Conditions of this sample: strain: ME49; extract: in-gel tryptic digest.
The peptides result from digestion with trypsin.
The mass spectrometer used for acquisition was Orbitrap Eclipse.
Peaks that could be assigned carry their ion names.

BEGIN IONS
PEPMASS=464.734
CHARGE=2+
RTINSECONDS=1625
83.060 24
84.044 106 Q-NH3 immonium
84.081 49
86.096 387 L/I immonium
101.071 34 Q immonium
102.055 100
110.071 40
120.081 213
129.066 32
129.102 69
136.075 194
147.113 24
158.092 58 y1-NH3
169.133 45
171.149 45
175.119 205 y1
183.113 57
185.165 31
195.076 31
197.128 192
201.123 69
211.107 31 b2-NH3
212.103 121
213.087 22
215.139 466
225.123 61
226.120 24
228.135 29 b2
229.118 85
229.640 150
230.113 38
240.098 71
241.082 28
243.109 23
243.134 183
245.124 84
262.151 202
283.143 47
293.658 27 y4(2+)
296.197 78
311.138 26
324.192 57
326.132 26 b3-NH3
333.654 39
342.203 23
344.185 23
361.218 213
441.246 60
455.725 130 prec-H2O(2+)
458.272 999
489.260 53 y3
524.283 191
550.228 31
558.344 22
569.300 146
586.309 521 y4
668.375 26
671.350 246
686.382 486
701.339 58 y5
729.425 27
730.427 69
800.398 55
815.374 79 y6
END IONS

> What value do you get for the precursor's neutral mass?
Neutral mass = 2 × (m/z − 1.00728) = 927.453 Da.

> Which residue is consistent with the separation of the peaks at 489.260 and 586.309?
Subtraction gives 97.049, which matches the residue mass of proline (P) (97.053).

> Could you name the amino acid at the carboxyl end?
R = arginine.

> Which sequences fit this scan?
LNDPQWR
Reliability: 98%
Lower-ranked matches: none in contention